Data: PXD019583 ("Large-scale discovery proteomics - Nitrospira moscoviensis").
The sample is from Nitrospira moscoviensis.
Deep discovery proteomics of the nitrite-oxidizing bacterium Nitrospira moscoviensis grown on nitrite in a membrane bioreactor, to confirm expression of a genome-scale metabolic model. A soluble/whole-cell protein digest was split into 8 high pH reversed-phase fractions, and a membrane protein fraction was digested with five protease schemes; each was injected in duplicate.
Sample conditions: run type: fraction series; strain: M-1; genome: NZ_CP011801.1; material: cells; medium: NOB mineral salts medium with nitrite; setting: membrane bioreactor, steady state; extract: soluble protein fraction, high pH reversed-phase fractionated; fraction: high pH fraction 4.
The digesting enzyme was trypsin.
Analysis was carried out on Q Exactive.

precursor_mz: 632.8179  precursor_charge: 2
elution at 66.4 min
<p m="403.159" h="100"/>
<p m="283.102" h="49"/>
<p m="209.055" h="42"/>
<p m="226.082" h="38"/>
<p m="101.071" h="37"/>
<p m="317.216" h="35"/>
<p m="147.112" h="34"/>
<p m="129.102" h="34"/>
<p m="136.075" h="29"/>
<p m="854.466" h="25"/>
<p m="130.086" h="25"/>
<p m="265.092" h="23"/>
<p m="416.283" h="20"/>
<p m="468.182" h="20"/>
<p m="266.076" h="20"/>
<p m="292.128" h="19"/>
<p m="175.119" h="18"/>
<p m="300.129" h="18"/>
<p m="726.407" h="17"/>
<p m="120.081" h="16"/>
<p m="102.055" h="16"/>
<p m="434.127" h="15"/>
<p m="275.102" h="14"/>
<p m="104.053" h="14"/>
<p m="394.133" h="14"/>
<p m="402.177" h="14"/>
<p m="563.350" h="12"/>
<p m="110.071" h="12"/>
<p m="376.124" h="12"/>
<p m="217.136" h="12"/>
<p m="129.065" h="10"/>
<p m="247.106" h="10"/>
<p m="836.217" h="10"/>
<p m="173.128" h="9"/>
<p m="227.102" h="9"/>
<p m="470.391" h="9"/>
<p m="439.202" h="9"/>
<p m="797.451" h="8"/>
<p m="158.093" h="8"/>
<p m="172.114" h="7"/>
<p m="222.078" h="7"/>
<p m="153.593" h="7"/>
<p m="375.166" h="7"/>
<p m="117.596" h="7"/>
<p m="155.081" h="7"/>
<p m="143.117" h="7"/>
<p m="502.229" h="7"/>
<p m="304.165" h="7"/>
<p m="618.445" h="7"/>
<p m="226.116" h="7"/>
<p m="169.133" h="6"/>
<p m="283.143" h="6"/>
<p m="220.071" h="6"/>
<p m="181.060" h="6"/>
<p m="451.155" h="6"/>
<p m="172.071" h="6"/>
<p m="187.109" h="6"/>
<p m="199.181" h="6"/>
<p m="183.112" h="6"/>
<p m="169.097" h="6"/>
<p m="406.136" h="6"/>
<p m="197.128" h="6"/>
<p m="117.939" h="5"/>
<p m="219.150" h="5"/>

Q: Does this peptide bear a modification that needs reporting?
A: Yes. Mods: cyclisation to pyroglutamate on the N-terminus.

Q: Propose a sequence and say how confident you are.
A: [Gln->pyro-Glu]-QNGQGAYFVGLK (prob. 0.99)

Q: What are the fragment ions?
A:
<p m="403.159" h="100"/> [unassigned]
<p m="283.102" h="49"/> [b3]
<p m="209.055" h="42"/> [b2-NH3]
<p m="226.082" h="38"/> [b2]
<p m="101.071" h="37"/> [imm Q]
<p m="317.216" h="35"/> [y3]
<p m="147.112" h="34"/> [y1]
<p m="129.102" h="34"/> [y1-H2O]
<p m="136.075" h="29"/> [imm Y]
<p m="854.466" h="25"/> [y8]
<p m="130.086" h="25"/> [y1-NH3]
<p m="265.092" h="23"/> [b3-H2O]
<p m="416.283" h="20"/> [y4]
<p m="468.182" h="20"/> [b5]
<p m="266.076" h="20"/> [b3-NH3]
<p m="292.128" h="19"/> [GAY internal]
<p m="175.119" h="18"/> [unassigned]
<p m="300.129" h="18"/> [NGQ internal]
<p m="726.407" h="17"/> [y6]
<p m="120.081" h="16"/> [imm F]
<p m="102.055" h="16"/> [unassigned]
<p m="434.127" h="15"/> [unassigned]
<p m="275.102" h="14"/> [unassigned]
<p m="104.053" h="14"/> [unassigned]
<p m="394.133" h="14"/> [b4-NH3]
<p m="402.177" h="14"/> [unassigned]
<p m="563.350" h="12"/> [y5]
<p m="110.071" h="12"/> [unassigned]
<p m="376.124" h="12"/> [unassigned]
<p m="217.136" h="12"/> [unassigned]
<p m="129.065" h="10"/> [GA internal]
<p m="247.106" h="10"/> [unassigned]
<p m="836.217" h="10"/> [unassigned]
<p m="173.128" h="9"/> [unassigned]
<p m="227.102" h="9"/> [unassigned]
<p m="470.391" h="9"/> [unassigned]
<p m="439.202" h="9"/> [unassigned]
<p m="797.451" h="8"/> [y7]
<p m="158.093" h="8"/> [unassigned]
<p m="172.114" h="7"/> [unassigned]
<p m="222.078" h="7"/> [unassigned]
<p m="153.593" h="7"/> [unassigned]
<p m="375.166" h="7"/> [unassigned]
<p m="117.596" h="7"/> [unassigned]
<p m="155.081" h="7"/> [unassigned]
<p m="143.117" h="7"/> [unassigned]
<p m="502.229" h="7"/> [unassigned]
<p m="304.165" h="7"/> [FVG internal]
<p m="618.445" h="7"/> [unassigned]
<p m="226.116" h="7"/> [unassigned]
<p m="169.133" h="6"/> [unassigned]
<p m="283.143" h="6"/> [unassigned]
<p m="220.071" h="6"/> [unassigned]
<p m="181.060" h="6"/> [unassigned]
<p m="451.155" h="6"/> [b5-NH3]
<p m="172.071" h="6"/> [NG internal]
<p m="187.109" h="6"/> [unassigned]
<p m="199.181" h="6"/> [unassigned]
<p m="183.112" h="6"/> [unassigned]
<p m="169.097" h="6"/> [unassigned]
<p m="406.136" h="6"/> [unassigned]
<p m="197.128" h="6"/> [unassigned]
<p m="117.939" h="5"/> [unassigned]
<p m="219.150" h="5"/> [unassigned]

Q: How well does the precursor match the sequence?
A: The expected m/z is 632.8197, making the error -2.8 ppm.

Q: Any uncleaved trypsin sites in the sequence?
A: None present.

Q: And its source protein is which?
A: PilZ domain-containing protein (NITMOv2_3417, A0A0K2GG24), residues 100 to 111.

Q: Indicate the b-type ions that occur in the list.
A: b2, b3 and b5.